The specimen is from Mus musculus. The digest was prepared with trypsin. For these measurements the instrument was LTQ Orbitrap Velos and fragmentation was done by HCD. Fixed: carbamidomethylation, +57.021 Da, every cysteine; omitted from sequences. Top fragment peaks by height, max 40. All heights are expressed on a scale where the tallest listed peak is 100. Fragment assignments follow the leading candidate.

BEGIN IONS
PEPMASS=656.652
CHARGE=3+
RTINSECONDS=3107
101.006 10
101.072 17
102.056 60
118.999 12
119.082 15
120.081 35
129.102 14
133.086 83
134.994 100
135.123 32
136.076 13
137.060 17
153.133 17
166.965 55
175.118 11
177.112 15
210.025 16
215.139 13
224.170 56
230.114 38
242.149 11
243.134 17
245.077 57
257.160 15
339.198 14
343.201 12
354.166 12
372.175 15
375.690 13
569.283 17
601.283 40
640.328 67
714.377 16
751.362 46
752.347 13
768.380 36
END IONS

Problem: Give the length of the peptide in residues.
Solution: Its length is 17 residues.

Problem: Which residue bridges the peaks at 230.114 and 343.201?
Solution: Peak-to-peak difference 113.087; matches leucine or isoleucine (L/I), residue mass 113.084.

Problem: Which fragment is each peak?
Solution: 101.072 = immonium Q | 102.056 = immonium E | 135.123 = y1-H2O | 153.133 = y1 | 224.170 = y2 | 230.114 = b2 | 339.198 = y3 | 343.201 = b3 | 354.166 = int. LEE-H2O | 372.175 = int. LEE | 375.690 = y7-H2O 2+ | 569.283 = y5 | 601.283 = b5 | 640.328 = y6 | 714.377 = b6 | 751.362 = y7-NH3 | 768.380 = y7

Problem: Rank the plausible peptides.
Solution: {"TQLEELEDELQATEDAK(+6.02)": 0.99}